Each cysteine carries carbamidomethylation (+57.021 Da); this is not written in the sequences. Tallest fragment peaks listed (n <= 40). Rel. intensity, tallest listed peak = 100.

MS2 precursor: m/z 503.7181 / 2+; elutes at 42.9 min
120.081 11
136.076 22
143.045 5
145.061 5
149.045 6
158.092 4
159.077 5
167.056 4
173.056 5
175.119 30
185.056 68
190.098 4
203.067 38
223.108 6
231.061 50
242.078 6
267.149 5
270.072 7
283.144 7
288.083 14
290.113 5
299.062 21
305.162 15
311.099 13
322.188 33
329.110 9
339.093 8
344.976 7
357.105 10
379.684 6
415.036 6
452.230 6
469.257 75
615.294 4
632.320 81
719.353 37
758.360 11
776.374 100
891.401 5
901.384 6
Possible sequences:
1) DN[+0.9840]GSYFFR (0.99)
Modifications: deamidation on N2; Theoretical neutral mass: 1005.4192 Da; Precursor error: +2.4 ppm; Cleavages seen: 7 of 7; Protein's organism: Homo sapiens
Peak identities:
120.081 → imm F
136.076 → imm Y
145.061 → internal GS
158.092 → y1-NH3
173.056 → internal N[+0.9840]G
175.119 → y1
203.067 → a2
231.061 → b2
270.072 → b3-H2O
288.083 → b3
305.162 → y2-NH3
322.188 → y2
357.105 → b4-H2O
379.684 → y6-H2O(2+)
452.230 → y3-NH3
469.257 → y3
615.294 → y4-NH3
632.320 → y4
719.353 → y5
758.360 → y6-H2O
776.374 → y6
891.401 → y7

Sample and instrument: The analysed material came from Homo sapiens. Proteolytic enzyme: trypsin. Fragmentation | HCD.